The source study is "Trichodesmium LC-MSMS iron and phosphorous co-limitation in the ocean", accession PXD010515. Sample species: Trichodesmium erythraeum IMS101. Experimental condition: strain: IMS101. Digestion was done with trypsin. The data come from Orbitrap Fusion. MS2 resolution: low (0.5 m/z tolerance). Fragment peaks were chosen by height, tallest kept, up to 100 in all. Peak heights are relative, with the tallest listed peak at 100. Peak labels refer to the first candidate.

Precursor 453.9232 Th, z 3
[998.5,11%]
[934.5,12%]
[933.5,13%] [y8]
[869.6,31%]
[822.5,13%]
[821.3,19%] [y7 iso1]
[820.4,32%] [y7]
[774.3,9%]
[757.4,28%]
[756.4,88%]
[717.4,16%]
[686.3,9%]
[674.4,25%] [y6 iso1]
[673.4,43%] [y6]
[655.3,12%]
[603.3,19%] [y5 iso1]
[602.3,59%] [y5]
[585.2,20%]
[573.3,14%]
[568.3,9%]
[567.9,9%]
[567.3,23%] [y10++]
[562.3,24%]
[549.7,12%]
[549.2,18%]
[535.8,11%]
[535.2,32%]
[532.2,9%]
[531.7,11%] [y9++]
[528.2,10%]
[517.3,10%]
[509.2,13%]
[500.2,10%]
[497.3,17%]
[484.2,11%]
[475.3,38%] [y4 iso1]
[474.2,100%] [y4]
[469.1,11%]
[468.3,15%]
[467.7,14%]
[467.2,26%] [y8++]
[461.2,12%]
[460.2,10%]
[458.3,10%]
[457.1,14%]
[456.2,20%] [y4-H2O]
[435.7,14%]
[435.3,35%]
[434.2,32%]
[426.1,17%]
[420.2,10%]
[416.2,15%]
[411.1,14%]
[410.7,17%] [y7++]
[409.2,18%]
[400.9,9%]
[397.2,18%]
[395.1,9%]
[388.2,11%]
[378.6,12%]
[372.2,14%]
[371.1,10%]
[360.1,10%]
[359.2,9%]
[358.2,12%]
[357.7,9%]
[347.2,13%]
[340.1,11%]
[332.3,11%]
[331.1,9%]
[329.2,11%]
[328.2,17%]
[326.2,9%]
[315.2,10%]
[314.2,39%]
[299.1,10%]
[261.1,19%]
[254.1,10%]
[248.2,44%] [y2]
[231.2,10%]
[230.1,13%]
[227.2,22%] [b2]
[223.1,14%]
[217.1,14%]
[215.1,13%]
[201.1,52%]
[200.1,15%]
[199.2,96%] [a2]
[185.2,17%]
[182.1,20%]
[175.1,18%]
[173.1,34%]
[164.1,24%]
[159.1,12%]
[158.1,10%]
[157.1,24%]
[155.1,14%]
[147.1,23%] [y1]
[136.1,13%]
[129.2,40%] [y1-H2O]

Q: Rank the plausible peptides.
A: LLAEIM[+15.9949]AKPETK
Probability correct: 99%

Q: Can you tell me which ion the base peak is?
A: Peak m/z 474.2 -> y4: the last 4 residues (PETK), charge 1+.

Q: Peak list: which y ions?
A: y1, y2, y4, y5, y6, y7, y8, y9 and y10.